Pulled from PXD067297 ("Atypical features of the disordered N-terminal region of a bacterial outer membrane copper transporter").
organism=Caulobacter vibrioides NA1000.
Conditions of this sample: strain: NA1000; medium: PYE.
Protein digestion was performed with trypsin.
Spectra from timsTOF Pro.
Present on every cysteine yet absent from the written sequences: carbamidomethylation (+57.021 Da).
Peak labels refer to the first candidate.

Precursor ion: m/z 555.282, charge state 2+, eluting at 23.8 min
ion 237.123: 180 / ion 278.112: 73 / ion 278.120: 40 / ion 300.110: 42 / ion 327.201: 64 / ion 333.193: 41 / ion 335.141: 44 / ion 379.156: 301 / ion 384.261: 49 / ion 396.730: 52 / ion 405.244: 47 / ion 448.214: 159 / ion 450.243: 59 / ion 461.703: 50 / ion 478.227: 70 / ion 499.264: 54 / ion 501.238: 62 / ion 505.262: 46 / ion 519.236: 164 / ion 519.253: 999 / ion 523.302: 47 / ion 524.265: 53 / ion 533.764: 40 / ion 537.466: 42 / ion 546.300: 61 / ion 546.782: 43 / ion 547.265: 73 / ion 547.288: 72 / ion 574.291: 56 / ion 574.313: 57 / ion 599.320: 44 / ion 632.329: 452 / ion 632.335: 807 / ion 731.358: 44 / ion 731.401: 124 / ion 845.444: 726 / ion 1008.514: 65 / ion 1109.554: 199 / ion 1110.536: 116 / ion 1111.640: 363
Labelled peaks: {"a2": 237.123, "int(YN)": 278.112, "int(NVL)": 327.201, "b3": 379.156, "y4": 448.214, "b4": 478.227, "y5-H2O": 501.238, "y5": 519.253, "b5-NH3": 574.291, "y6": 632.335, "b7-H2O": 731.358, "y7": 731.401, "y8": 845.444, "y9": 1008.514, "parent": 1109.554}
Ranked matches:
- TYNVLASEGR - confident
Modifications: none | Explained intensity: 65% | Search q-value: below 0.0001 | Species: Caulobacter vibrioides | Precursor neutral mass: 1108.549 Da | Order taken from the database: S7-R10